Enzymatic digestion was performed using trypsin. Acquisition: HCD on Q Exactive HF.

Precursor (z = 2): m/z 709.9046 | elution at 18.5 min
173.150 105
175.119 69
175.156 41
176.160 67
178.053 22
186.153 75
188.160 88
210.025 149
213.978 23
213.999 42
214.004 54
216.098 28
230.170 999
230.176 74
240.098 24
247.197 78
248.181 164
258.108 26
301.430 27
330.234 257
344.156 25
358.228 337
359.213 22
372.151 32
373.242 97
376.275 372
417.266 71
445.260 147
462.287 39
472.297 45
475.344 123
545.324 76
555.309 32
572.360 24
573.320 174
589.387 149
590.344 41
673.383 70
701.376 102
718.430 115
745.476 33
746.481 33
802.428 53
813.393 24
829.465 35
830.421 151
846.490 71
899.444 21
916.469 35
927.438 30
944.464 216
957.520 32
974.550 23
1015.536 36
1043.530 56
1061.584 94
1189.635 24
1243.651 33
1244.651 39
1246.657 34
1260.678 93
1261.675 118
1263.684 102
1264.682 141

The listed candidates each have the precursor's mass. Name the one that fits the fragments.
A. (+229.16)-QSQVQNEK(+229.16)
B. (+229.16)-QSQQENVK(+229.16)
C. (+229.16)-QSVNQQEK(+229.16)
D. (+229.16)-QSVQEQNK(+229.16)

The answer is (+229.16)-QSQQENVK(+229.16), option B. Matching b and y ions: 8 for A, 14 for B, 6 for C and 6 for D.

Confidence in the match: 0.99
Annotated peaks:
  376.275 y1
  475.344 y2
  589.387 y3
  718.430 y4
  846.490 y5
  974.550 y6
  1061.584 y7
  358.228 b1
  445.260 b2
  573.320 b3
  701.376 b4
  830.421 b5
  944.464 b6
  1043.530 b7
  572.360 y3-17
  829.465 y5-17
  957.520 y6-17
  555.309 b3-18
  813.393 b5-17
  927.438 b6-17
  330.234 a1
  417.266 a2
  545.324 a3
  673.383 a4
  802.428 a5
  916.469 a6
  1015.536 a7
  216.098 internal-SQ
  240.098 internal-QE-18
  258.108 internal-QE
  344.156 internal-SQQ
  372.151 internal-QEN
  230.170 cleaved tag